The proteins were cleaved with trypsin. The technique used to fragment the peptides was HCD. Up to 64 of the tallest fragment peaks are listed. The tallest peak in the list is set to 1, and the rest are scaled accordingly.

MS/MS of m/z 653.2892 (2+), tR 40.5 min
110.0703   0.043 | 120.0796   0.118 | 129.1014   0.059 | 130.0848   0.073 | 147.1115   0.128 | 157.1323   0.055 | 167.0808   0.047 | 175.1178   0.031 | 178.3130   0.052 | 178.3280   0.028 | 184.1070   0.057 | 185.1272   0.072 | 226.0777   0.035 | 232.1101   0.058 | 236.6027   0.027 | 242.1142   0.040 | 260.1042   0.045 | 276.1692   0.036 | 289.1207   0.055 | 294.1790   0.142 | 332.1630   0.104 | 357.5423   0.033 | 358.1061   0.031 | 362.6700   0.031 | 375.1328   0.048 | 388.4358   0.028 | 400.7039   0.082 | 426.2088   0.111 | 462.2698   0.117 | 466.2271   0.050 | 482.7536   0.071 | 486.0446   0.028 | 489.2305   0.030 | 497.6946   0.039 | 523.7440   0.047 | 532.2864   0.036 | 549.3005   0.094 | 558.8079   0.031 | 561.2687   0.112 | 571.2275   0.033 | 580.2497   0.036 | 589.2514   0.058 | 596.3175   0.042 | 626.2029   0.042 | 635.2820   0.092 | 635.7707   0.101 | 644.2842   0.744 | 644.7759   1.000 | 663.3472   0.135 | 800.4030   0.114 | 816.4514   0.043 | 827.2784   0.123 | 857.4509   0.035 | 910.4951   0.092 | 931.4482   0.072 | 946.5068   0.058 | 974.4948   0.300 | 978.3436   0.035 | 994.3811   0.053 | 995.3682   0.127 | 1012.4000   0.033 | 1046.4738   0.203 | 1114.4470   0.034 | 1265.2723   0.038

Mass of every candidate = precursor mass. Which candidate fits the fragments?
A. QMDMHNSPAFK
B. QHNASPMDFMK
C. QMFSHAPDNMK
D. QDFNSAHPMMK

A, peptide QMDMHNSPAFK.

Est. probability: 99%
Fragment matches: 147.1115: y1 | 294.1790: y2 | 462.2698: y4 | 549.3005: y5 | 663.3472: y6 | 800.4030: y7 | 400.7039: y7++ | 931.4482: y8 | 466.2271: y8++ | 1046.4738: y9 | 523.7440: y9++ | 589.2514: y10++ | 260.1042: b2 | 375.1328: b3 | 1012.4000: b9 | 129.1014: y1-H2O | 130.0848: y1-NH3 | 276.1692: y2-H2O | 532.2864: y5-NH3 | 580.2497: y10-H2O++ | 358.1061: b3-NH3 | 626.2029: b5-NH3 | 827.2784: b7-NH3 | 994.3811: b9-H2O | 995.3682: b9-NH3 | 497.6946: b9-H2O++ | 571.2275: b10-H2O++ | 232.1101: a2 | 644.2842: precursor-H2O++ | 644.7759: precursor-NH3++ | 110.0703: Imm-H | 120.0796: Imm-F